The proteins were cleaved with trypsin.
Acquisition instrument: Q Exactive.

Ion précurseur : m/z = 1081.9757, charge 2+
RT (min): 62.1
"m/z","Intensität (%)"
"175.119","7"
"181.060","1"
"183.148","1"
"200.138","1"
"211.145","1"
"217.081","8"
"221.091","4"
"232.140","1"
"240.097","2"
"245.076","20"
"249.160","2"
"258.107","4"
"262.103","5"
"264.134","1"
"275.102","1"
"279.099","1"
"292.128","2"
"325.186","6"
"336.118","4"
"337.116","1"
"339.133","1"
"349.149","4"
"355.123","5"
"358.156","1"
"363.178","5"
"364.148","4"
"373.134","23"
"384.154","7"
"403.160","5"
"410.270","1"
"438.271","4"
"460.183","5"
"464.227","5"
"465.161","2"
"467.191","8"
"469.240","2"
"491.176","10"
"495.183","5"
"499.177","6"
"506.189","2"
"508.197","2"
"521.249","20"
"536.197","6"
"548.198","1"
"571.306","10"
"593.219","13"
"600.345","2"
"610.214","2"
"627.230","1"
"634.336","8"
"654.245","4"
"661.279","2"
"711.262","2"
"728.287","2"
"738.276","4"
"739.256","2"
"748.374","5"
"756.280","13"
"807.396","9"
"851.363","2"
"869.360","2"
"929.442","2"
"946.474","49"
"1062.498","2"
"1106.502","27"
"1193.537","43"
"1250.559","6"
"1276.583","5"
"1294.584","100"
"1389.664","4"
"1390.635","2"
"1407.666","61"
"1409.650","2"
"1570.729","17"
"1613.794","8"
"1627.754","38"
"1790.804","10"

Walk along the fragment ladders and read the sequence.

The precursor, m/z 1081.9757 with charge state 2+, has neutral mass 2161.937 Da.

In the y series, reading runs from the C-terminus and begins at water plus a proton (19.018):
y1 175.119: +156.101 = R
y3 363.178: +188.059 = tentatively G + M, order unknown
y4 464.227: +101.049 = T
y5 521.249: +57.022 = G
y6 634.336: +113.087 = L/I
y7 748.374: +114.038 = N
y9 946.474: +198.100 = tentatively P + T, order unknown
y10 1106.502: +160.028 = C(+57.02)
y11 1193.537: +87.035 = S
y12 1294.584: +101.047 = T
y13 1407.666: +113.082 = L/I
y14 1570.729: +163.063 = Y
y15 1627.754: +57.025 = G
y16 1790.804: +163.050 = Y
From the last y ion to the intact peptide (MH+): 372.14 = maybe W + W

Series: b; read from: N-terminus; start: a proton (1.007):
b2 245.076: +244.069 = tentatively D + E, or M(+15.99) + P, order unknown
b3 373.134: +128.058 = Q
b4 536.197: +163.063 = Y
b5 593.219: +57.022 = G
b6 756.280: +163.061 = Y
b7 869.360: +113.080 = L/I

Partial sequence: <gap 244.069>QYGYLTSC(cam)<gap 198.100>NLGT<gap 188.059>R. L = Leu or Ile.

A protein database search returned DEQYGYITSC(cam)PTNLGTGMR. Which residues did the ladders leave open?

244.069: DE, 244.070 by calculation
198.100: PT, 198.100 by calculation
188.059: GM, 188.062 by calculation
Whole peptide: calculated 2161.941 Da, measured 2161.937.

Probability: 0.99
Interpreted peaks: 175.119 [y1], 363.178 [y3], 464.227 [y4], 521.249 [y5], 634.336 [y6], 748.374 [y7], 946.474 [y9], 1106.502 [y10], 1193.537 [y11], 1294.584 [y12], 1407.666 [y13], 1570.729 [y14], 1627.754 [y15], 1790.804 [y16], 245.076 [b2], 373.134 [b3], 536.197 [b4], 593.219 [b5], 756.280 [b6], 869.360 [b7], 929.442 [y9-NH3], 1276.583 [y12-H2O], 1389.664 [y13-H2O], 1390.635 [y13-NH3], 355.123 [b3-H2O], 738.276 [b6-H2O], 739.256 [b6-NH3], 217.081 [a2], 728.287 [a6], 221.091 [internal-YG], 240.097 [internal-EQ-H2O], 258.107 [internal-EQ], 264.134 [internal-QY-CO], 292.128 [internal-QY], 349.149 [internal-QYG], 384.154 [internal-YGY]